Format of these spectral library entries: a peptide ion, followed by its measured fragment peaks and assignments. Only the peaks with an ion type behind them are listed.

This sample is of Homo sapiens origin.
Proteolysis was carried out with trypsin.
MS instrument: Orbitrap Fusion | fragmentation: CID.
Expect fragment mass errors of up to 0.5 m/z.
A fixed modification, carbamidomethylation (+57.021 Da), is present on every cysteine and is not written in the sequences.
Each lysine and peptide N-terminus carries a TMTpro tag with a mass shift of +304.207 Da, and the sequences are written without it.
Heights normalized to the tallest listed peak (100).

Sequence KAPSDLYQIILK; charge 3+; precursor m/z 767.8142
-----
451.30[34.5] (y1)
452.35[4.2] (y1 M+1)
554.53[42.2] (b5++)
564.43[37.2] (y2)
565.36[9.9] (y2 M+1)
610.81[10.3] (b6++)
677.49[34.5] (y3)
678.60[17.5] (y3 M+1)
692.37[19.0] (b7++)
737.51[4.0] (b1)
756.62[63.8] (b8++)
790.59[19.7] (y4)
813.26[100.0] (b9++)
869.68[71.9] (b10++)
918.60[7.0] (y5)
919.60[4.5] (y5 M+1)
926.28[33.3] (b11++)
1081.70[8.3] (y6)
1194.82[7.4] (y7)
-----
Conf.: 99%

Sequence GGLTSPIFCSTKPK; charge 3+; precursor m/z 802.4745
-----
451.39[6.0] (y1)
532.41[5.5] (b3)
548.46[70.5] (y2)
549.45[15.4] (y2 M+1)
633.48[5.1] (b4)
665.17[14.5] (y6++)
702.49[6.0] (b5-H2O)
720.51[13.3] (b5)
721.53[4.8] (b5 M+1)
738.54[11.5] (y7++)
843.78[11.4] (y9++)
887.31[6.1] (y10++)
920.62[13.9] (b12-H2O++)
929.79[100.0] (b12++)
980.71[4.6] (y3)
1077.74[8.1] (b8)
1078.74[4.3] (b8 M+1)
-----
Conf.: 99%

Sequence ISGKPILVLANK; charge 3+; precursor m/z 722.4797
-----
418.32[10.6] (b1)
451.32[17.1] (y1)
452.26[7.0] (y1 M+1)
497.96[34.9] (b4++)
565.35[33.1] (y2)
566.31[8.1] (y2 M+1)
602.97[28.4] (b6++)
636.44[42.6] (y3)
659.43[50.3] (b7++)
709.03[100.0] (b8++)
716.64[19.6] (parent-H2O+++)
749.52[35.4] (y4)
750.58[13.5] (y4 M+1)
765.76[69.6] (b9++)
801.20[58.8] (b10++)
831.18[6.0] (y10++)
848.69[27.1] (y5)
849.66[15.8] (y5 M+1)
858.38[29.7] (b11++)
874.78[28.4] (y11++)
961.69[9.3] (y6)
962.61[5.8] (y6 M+1)
1171.84[10.5] (y8)
1172.87[8.2] (y8 M+1)
-----
Conf.: 99%

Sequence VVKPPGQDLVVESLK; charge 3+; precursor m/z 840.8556
-----
404.28[9.0] (b1)
451.26[33.8] (y1)
468.52[36.2] (b3++)
503.20[9.9] (b2)
564.51[12.8] (y2)
651.39[22.4] (y3)
652.40[9.1] (y3 M+1)
657.96[17.7] (b7++)
715.56[61.0] (b8++)
772.17[51.8] (b9++)
780.47[28.0] (y4)
781.47[10.9] (y4 M+1)
793.53[34.6] (y12++)
821.61[100.0] (b10++)
871.25[61.8] (b11++)
879.57[38.1] (y5)
880.58[19.2] (y5 M+1)
935.73[76.3] (b3 or b12++)
970.32[14.4] (b13-H2O++)
978.74[23.8] (y6)
1009.74[14.8] (y13++)
1026.84[29.4] (b14-H2O++)
1035.87[12.9] (b14++)
1059.28[18.1] (y14++)
1091.74[16.7] (y7)
1585.93[15.2] (y12)
1586.83[10.0] (y12 M+1)
-----
Conf.: 99%

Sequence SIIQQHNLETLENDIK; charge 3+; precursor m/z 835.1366
-----
451.29[76.9] (y1)
452.33[15.0] (y1 M+1)
506.36[18.6] (b6++)
563.51[78.3] (b7++)
619.95[98.1] (b8++)
679.44[24.5] (y3)
684.59[100.0] (b9++)
734.91[20.4] (b10++)
791.73[39.7] (b11++)
793.46[54.8] (y4)
794.50[25.8] (y4 M+1)
856.14[85.1] (b12++)
874.67[28.4] (b5)
913.24[30.0] (b13++)
922.57[53.0] (y5)
923.51[29.0] (y5 M+1)
970.49[64.5] (b14++)
1011.59[13.9] (b6)
1027.29[71.8] (b15++)
1035.59[33.9] (y6)
1136.65[35.5] (y7)
1137.68[27.9] (y7 M+1)
1265.74[30.8] (y8)
1266.75[14.8] (y8 M+1)
-----
Conf.: 99%

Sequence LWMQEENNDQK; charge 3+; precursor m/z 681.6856
-----
418.32[16.2] (b1)
451.35[100.0] (y1)
452.37[18.3] (y1 M+1)
461.73[13.5] (y5++)
496.92[11.5] (b5++)
561.24[18.2] (b6++)
579.43[42.3] (y2)
580.42[9.0] (y2 M+1)
604.50[16.5] (b2)
655.09[12.3] (y8++)
694.45[24.4] (y3)
733.34[16.3] (b9++)
735.47[24.1] (b3)
736.50[12.3] (b3 M+1)
863.47[28.6] (b4)
864.45[12.6] (b4 M+1)
992.57[16.4] (b5)
993.56[9.7] (b5 M+1)
1121.66[19.3] (b6)
1122.60[10.3] (b6 M+1)
-----
Conf.: 99%